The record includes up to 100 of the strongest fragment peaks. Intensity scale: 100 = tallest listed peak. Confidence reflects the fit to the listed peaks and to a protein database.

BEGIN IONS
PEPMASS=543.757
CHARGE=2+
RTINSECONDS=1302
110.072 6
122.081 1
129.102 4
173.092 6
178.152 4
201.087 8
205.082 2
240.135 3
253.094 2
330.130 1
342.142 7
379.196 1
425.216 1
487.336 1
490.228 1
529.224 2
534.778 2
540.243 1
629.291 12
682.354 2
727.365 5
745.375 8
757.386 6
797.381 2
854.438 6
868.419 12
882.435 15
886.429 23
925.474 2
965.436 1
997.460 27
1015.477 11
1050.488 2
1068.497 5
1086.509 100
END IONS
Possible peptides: {"AEEKSSIHDA": 0.99}
Modifications: none
Chemical formula: C44H71N13O19
Theoretical neutral mass: 1085.4989 Da
Cleavages seen: 7 of 9
Protein's organism: Homo sapiens
Annotated peaks: 110.072: H immonium; 173.092: a2; 201.087: b2; 205.082: y2; 253.094: internal HD; 330.130: b3; 342.142: y3; 379.196: y7 2+; 425.216: internal SSIH; 490.228: b9-H2O 2+; 629.291: y6; 727.365: b7-H2O; 745.375: b7; 757.386: y7; 854.438: a8; 868.419: y8-H2O; 882.435: b8; 886.429: y8; 997.460: b9; 1015.477: y9; 1086.509: p

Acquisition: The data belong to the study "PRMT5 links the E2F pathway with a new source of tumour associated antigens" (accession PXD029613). This sample is of Homo sapiens origin. The sample: strain: HCT116; material: colon cancer cells. No digest: the peptides were measured without adding a protease. Instrument for these spectra: Orbitrap Fusion Lumos.